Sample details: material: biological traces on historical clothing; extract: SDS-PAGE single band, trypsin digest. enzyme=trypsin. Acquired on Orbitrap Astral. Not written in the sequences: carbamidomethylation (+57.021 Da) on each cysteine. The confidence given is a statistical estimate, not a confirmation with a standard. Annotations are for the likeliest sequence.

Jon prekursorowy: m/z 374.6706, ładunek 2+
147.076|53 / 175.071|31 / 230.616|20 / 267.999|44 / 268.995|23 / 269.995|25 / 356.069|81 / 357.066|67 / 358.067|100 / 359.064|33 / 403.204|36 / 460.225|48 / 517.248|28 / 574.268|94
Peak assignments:
y5 403.204
y6 +G 460.225
y6^2 230.616
y7 +G 517.248
y8 +G 574.268
b2 +SS 175.071
a2 147.076
ID: SSGGGGGGGR (confidence 90%)
Calculated mass: 747.3260 Da | Bond coverage: 4 of 9 | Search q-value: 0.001 | Residues the ladder does not order: G6-R10